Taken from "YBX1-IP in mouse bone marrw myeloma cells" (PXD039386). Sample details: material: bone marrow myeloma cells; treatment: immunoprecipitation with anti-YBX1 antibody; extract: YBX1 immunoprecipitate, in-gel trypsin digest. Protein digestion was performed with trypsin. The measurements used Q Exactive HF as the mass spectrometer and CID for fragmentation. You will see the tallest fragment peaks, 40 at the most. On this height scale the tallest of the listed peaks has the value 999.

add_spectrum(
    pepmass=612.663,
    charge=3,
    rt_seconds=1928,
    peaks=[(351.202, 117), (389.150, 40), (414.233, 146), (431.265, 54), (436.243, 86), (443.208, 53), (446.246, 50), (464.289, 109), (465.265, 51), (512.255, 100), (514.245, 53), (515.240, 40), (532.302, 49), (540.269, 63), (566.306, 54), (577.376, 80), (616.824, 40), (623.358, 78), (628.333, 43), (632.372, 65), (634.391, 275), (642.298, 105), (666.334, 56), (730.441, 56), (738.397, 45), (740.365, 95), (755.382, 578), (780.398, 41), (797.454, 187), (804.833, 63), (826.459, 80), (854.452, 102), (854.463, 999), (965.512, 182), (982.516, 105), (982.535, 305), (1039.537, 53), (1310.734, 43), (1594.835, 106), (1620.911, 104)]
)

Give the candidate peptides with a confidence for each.
LQFHTGAVQGYGLLFGK, 99%

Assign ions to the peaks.
351.202	y3
431.265	int(GLLF)
464.289	y4
577.376	y5
634.391	y6
666.334	b6-H2O
755.382	b7
797.454	y7
826.459	a8
854.452	b8
965.512	y9-NH3
982.516	b9
982.535	y9
1039.537	b10
1594.835	y15